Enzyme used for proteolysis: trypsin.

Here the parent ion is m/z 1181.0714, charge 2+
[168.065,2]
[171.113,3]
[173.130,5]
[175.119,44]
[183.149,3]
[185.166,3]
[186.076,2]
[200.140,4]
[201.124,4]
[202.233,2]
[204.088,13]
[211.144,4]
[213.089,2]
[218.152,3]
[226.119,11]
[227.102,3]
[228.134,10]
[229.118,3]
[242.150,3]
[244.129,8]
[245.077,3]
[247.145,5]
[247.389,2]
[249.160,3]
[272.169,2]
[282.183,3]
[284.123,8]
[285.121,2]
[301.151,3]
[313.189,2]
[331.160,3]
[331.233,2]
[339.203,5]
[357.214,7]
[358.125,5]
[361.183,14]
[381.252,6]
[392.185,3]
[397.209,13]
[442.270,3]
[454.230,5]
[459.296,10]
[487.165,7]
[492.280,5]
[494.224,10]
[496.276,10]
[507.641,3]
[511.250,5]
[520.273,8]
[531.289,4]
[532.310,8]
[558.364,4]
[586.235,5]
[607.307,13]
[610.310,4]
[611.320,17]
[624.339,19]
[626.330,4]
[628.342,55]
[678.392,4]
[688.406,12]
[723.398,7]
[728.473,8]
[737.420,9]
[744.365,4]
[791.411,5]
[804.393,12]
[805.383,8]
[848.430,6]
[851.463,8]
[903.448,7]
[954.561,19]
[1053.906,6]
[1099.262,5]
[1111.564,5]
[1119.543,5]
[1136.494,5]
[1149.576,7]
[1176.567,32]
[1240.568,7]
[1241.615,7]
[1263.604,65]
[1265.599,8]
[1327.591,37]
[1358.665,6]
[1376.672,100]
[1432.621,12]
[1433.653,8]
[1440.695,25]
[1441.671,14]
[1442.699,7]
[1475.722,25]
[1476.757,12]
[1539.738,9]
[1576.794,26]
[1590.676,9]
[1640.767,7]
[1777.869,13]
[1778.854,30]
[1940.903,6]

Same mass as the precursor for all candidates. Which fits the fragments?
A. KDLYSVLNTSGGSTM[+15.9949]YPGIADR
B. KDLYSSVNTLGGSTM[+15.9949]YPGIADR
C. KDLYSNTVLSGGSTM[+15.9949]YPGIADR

C (KDLYSNTVLSGGSTM[+15.9949]YPGIADR).

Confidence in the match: 99%
Fragment annotation: 1376.672 -> y14-64, 1263.604 -> y13-64, 628.342 -> y6, 175.119 -> y1, 1327.591 -> y13, 1176.567 -> y12-64, 1576.794 -> y16-64, 1440.695 -> y14, 611.320 -> y6-17, 361.183 -> y3, 1777.869 -> y18-64, 607.307 -> b5, 804.393 -> b7-18, 226.119 -> b2-18, 1539.738 -> y15, 244.129 -> b2, 520.273 -> b4, 805.383 -> b7-17, 903.448 -> b8-18, 1640.767 -> y16, 1240.568 -> y12, 357.214 -> b3, 492.280 -> a4, 791.411 -> y7, 339.203 -> b3-18, 1119.543 -> y11-64, 454.230 -> internal-PGIAD, 531.289 -> y5, 242.150 -> internal-GIA, 227.102 -> b2-17